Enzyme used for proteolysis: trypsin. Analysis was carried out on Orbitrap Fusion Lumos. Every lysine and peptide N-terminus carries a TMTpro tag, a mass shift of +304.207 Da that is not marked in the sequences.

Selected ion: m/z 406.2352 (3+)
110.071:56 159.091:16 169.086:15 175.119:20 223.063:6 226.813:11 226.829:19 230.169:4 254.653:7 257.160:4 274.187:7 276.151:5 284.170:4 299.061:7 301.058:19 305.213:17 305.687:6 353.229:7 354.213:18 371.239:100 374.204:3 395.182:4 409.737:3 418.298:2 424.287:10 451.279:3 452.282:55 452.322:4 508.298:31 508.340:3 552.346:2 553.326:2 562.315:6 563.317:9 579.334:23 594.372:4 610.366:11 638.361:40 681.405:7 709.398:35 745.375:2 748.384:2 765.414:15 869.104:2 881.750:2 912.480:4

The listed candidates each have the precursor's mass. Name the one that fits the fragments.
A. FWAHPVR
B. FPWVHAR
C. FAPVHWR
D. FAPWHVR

Answer A: FWAHPVR. Matched b and y ions: 10 for A, 3 for B, 3 for C and 4 for D.

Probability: 0.99
Identified fragments: 371.239: y3+; 110.071: immonium H; 452.282: b1+; 638.361: b2+; 709.398: b3+; 508.298: y4+; 579.334: y5+; 175.119: y1+; 354.213: y3-NH3+; 305.213: cleaved tag; 159.091: immonium W; 765.414: y6+; 610.366: a2+; 424.287: a1+; 681.405: a3+; 353.229: y3-H2O+; 254.653: y4++; 274.187: y2+; 257.160: y2-NH3+; 395.182: WAH internal; 748.384: y6-NH3+